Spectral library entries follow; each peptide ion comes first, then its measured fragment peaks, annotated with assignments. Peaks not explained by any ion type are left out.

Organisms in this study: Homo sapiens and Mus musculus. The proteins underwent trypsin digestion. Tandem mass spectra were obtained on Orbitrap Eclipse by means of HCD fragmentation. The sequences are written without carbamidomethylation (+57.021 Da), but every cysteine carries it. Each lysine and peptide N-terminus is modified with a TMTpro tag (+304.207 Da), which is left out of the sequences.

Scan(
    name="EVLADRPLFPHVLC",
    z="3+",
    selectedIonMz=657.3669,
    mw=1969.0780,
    peak_list=[(120.08,9,"imm. F"),(179.05,15,"y1"),(207.12,5,"int PH-CO"),(235.12,11,"int PH"),(292.13,7,"y2"),(305.21,4,"intact tag"),(434.26,4,"b1"),(494.79,7,"b6 2+"),(533.33,5,"b2"),(599.86,39,"b8 2+"),(646.41,15,"b3"),(673.39,100,"b9 2+"),(721.92,8,"b10 2+"),(790.45,12,"b11 2+"),(832.47,3,"b5"),(971.55,2,"b6-NH3"),(1345.78,2,"b9"),(1419.75,3,"y12-H2O")]
)
ID confidence: 99%

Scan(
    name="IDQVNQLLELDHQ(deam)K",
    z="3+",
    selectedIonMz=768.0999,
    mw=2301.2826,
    peak_list=[(305.21,22,"intact tag"),(358.16,19,"int ELD"),(359.22,23,"y3 2+"),(390.30,11,"a1"),(418.30,26,"b1"),(451.32,52,"y1"),(471.25,18,"int LELD"),(533.33,51,"b2"),(562.35,13,"y2-H2O"),(580.36,44,"y2"),(661.38,100,"b3"),(717.42,41,"y3"),(732.45,11,"a4"),(760.45,63,"b4"),(832.45,25,"y4"),(874.49,41,"b5"),(945.53,17,"y5"),(1002.55,39,"b6"),(1056.56,9,"y6-H2O"),(1187.66,14,"y7")]
)
ID confidence: 99%